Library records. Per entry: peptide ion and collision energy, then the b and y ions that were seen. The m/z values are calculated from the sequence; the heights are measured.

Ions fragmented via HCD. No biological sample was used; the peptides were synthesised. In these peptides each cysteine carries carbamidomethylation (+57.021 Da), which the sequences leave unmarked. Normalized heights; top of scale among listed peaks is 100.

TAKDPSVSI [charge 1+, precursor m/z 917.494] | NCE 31
173.092 5% "b2"
219.134 9% "y2"
301.187 9% "b3"
318.202 8% "y3"
416.214 100% "b4"
502.287 93% "y5"
513.267 6% "b5"
600.299 9% "b6"
617.314 13% "y6"
699.367 64% "b7"
745.409 30% "y7"
786.399 18% "b8"
816.446 4% "y8"

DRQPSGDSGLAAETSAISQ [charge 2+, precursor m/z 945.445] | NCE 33
147.076 40% "y1"
234.108 100% "y2"
272.135 11% "b2"
347.193 11% "y3"
400.194 17% "b3"
418.230 3% "y4"
450.694 4% "b9(2+)"
497.247 1% "b4"
505.262 2% "y5"
507.236 22% "b10(2+)"
542.755 49% "b11(2+)"
578.273 38% "b12(2+)"
584.279 8% "b5"
606.309 2% "y6"
641.300 5% "b6"
642.794 27% "b13(2+)"
693.318 12% "b14(2+)"
736.834 3% "b15(2+)"
756.327 27% "b7"
772.353 3% "b16(2+)"
843.359 6% "b8"
872.411 2% "b18(2+)"
900.381 11% "b9"
1013.465 26% "b10"
1084.502 29% "b11"
1155.539 22% "b12"
1284.582 16% "b13"
1385.629 3% "b14"
1472.661 3% "b15"
1543.698 5% "b16"
1656.782 1% "b17"

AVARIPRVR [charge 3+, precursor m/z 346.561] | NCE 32
171.113 51% "b2"
175.119 100% "y1"
199.629 9% "b4(2+)"
264.174 32% "y4(2+)"
274.187 27% "y2"
320.716 35% "y5(2+)"
382.748 61% "b7(2+)"
398.251 30% "b4"
398.767 5% "y6(2+)"
432.282 6% "b8(2+)"
434.285 60% "y7(2+)"
483.820 35% "y8(2+)"
527.341 43% "y4"
640.425 14% "y5"

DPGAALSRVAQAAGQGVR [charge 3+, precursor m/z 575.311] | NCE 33
175.119 17% "y1"
213.087 18% "b2"
270.108 27% "b3"
331.209 2% "y3"
341.146 15% "b4"
384.704 3% "b8(2+)"
412.183 10% "b5"
434.238 2% "b9(2+)"
459.267 3% "y4"
516.289 12% "y5"
525.267 4% "b6"
533.786 2% "b11(2+)"
556.818 5% "y11(2+)"
569.304 7% "b12(2+)"
587.326 10% "y6"
600.334 29% "y12(2+)"
656.876 50% "y13(2+)"
658.363 11% "y7"
692.394 100% "y14(2+)"
697.363 2% "b15(2+)"
727.913 39% "y15(2+)"
756.424 88% "y16(2+)"
768.400 3% "b8"
786.422 8% "y8"
857.459 5% "y9"
867.468 2% "b9"
956.527 3% "y10"

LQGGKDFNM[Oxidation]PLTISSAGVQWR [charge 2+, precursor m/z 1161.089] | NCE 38
175.119 21% "y1"
242.150 14% "b2"
299.171 3% "b3"
361.198 11% "y2"
489.257 14% "y3"
599.315 12% "b6"
645.347 17% "y5"
716.369 13% "b13(2+)"
716.384 13% "y6"
746.383 4% "b7"
803.416 14% "y7"
860.426 5% "b8"
890.448 55% "y8"
1003.532 30% "y9"
1104.580 33% "y10"
1217.664 6% "y11"
1314.716 100% "y12"

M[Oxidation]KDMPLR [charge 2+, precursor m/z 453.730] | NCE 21
175.119 13% "y1"
276.138 34% "b2"
380.213 6% "y6(2+)"
385.256 29% "y3"
391.165 17% "b3"
516.296 45% "y4"
522.205 12% "b4"
631.323 100% "y5"
732.342 10% "b6"
759.418 7% "y6"

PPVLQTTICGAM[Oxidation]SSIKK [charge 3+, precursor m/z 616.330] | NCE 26
147.113 36% "y1"
195.113 4% "b2"
275.208 13% "y2"
294.181 7% "b3"
355.199 9% "y6(2+)"
388.292 5% "y3"
390.718 8% "y7(2+)"
407.265 8% "b4"
419.229 22% "y8(2+)"
475.324 6% "y4"
499.244 78% "y9(2+)"
535.324 17% "b5"
555.786 23% "y10(2+)"
562.356 22% "y5"
606.310 8% "y11(2+)"
636.372 21% "b6"
656.834 5% "y12(2+)"
709.391 23% "y6"
720.863 8% "y13(2+)"
737.419 99% "b7"
777.405 20% "y14(2+)"
780.428 18% "y7"
826.939 11% "y15(2+)"
837.450 76% "y8"
850.503 59% "b8"
875.466 45% "y16(2+)"
997.481 100% "y9"
1010.534 9% "b9"
1067.555 9% "b10"
1110.565 15% "y10"
1138.593 4% "b11"
1211.612 5% "y11"

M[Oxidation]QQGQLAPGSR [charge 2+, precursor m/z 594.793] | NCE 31
276.101 28% "b2"
319.172 3% "y3"
404.160 20% "b3"
416.225 100% "y4"
487.262 44% "y5"
600.346 30% "y6"
728.405 12% "y7"
773.361 4% "b7"
785.426 68% "y8"
913.485 43% "y9"

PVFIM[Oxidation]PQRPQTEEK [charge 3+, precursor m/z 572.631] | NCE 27
147.113 4% "y1"
197.128 27% "b2"
276.155 7% "y2"
344.197 8% "b3"
405.198 1% "y3"
444.233 1% "y7(2+)"
457.281 2% "b4"
493.268 1% "b8(2+)"
506.246 1% "y4"
508.262 1% "y8(2+)"
556.788 12% "y9(2+)"
604.316 2% "b5"
605.824 1% "b10(2+)"
630.306 14% "y10(2+)"
656.348 1% "b11(2+)"
686.848 16% "y11(2+)"
720.869 4% "b12(2+)"
731.357 2% "y6"
760.382 100% "y12(2+)"
785.390 2% "b13(2+)"
809.917 22% "y13(2+)"
829.428 1% "b7"
887.458 1% "y7"
1015.517 1% "y8"
1112.569 5% "y9"
1259.605 1% "y10"

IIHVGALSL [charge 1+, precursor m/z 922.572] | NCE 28
219.134 3% "y2"
364.234 100% "b3"
463.303 51% "b4"
520.324 18% "b5"
559.345 8% "y6"
591.361 75% "b6"
696.404 59% "y7"
704.445 68% "b7"
791.477 30% "b8"
809.488 9% "y8"

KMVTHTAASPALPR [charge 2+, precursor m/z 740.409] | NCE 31
175.119 19% "y1"
272.172 23% "y2"
359.211 9% "b3"
442.253 9% "y9(2+)"
460.259 19% "b4"
510.783 9% "y10(2+)"
553.346 22% "y5"
561.307 18% "y11(2+)"
597.318 23% "b5"
610.841 17% "y12(2+)"
640.378 28% "y6"
676.361 32% "y13(2+)"
698.365 7% "b6"
711.415 36% "y7"
782.452 57% "y8"
840.440 8% "b8"
883.500 100% "y9"
927.472 6% "b9"
1020.559 67% "y10"
1121.606 62% "y11"
1220.675 8% "y12"

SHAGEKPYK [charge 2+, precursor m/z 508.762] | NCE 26
147.113 8% "y1"
225.098 89% "b2"
296.135 26% "b3"
310.176 2% "y2"
353.157 2% "b4"
407.229 12% "y3"
435.709 8% "b8(2+)"
465.246 24% "y8(2+)"
482.199 9% "b5"
535.324 8% "y4"
610.294 6% "b6"
664.366 1% "y5"
707.347 2% "b7"
721.388 38% "y6"
792.425 100% "y7"
870.410 11% "b8"